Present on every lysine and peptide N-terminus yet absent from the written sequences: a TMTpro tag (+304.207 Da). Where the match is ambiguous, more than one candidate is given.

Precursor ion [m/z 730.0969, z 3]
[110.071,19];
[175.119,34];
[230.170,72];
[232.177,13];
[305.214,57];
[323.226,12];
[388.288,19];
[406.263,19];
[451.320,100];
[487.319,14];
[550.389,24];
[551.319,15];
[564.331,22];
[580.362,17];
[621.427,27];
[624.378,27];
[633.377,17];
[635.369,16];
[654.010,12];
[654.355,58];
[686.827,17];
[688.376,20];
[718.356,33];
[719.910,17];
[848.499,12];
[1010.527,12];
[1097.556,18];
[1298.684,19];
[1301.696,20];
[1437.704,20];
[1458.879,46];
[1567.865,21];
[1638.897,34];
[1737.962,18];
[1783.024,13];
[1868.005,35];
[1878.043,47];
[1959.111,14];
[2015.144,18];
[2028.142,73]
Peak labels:
- cleaved tag, 305.214
- b1, 406.263
- y1, 451.320
- y2, 550.389
- b3, 564.331
- y3, 621.427
- b4, 635.369
- b9^2, 719.910
- y11^2, 848.499
- b10, 1567.865
- b11, 1638.897
- b12, 1737.962
- y12, 1783.024
Candidate peptides: {"TSAAGQGKEEAVK": "confident, 99%"}
Mods: only the fixed ones
Elemental formula: C76[13C]21H165N19[15N]6O30
Theoretical neutral mass: 2187.2681 Da
Precursor mass error: +0.4 ppm
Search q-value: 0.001
Protein: Myosin-14 (Myh14, Q6URW6)
Position in protein: 1654-1666
Species: Mus musculus
Measured neutral mass: 2187.269 Da
Residues the ladder does not order: G5-E9

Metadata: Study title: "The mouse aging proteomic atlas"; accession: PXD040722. The sample originates from Mus musculus. Conditions of this sample: strain: C57BL/6J; genotype: wild type; mixed in run: ages 6, 15, 24 and 30 months. Enzyme used for proteolysis: trypsin. These spectra were measured on Orbitrap Fusion Lumos.